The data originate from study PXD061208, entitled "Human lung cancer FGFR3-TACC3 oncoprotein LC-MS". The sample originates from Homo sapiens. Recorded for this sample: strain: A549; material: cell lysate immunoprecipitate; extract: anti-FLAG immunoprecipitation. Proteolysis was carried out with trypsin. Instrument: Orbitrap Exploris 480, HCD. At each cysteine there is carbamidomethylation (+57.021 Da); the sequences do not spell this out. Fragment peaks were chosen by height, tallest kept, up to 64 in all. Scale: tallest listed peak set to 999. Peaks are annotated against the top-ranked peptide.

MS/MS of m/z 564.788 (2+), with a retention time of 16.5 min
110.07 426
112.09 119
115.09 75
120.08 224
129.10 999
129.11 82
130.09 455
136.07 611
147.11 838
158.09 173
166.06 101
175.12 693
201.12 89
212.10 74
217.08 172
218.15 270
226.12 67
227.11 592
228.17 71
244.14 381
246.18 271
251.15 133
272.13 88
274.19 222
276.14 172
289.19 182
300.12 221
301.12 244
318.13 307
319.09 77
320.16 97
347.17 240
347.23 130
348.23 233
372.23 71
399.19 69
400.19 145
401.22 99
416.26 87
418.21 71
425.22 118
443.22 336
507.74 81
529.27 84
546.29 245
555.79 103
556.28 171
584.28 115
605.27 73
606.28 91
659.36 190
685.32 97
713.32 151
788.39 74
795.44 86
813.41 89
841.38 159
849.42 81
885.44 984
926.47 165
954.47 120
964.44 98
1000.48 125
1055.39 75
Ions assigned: 175.12 y1, 416.26 y3, 659.36 y5, 788.39 y6, 885.44 y7, 443.22 y7^2, 244.14 b2, 584.28 b5, 713.32 b6, 841.38 b7, 954.47 b8, 158.09 y1-NH3, 227.11 b2-NH3, 926.47 a8, 555.79 prec-H2O^2, 556.28 prec-NH3^2, 112.09 imm. R-NH3, 129.11 imm. R
Likeliest peptide: SRPENEQLR (prob. 0.99)
Mods: none | Elemental formula: C45H77N17O17 | Intensity explained: 35% | Bonds covered: 7 of 8 | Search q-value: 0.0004 | Protein: Protein LSM14 homolog A (LSM14A, Q8ND56) | Protein positions: 245-253 | Species: Homo sapiens | Observed mass: 1127.561 Da | Peptide ends: one end was not made by the enzyme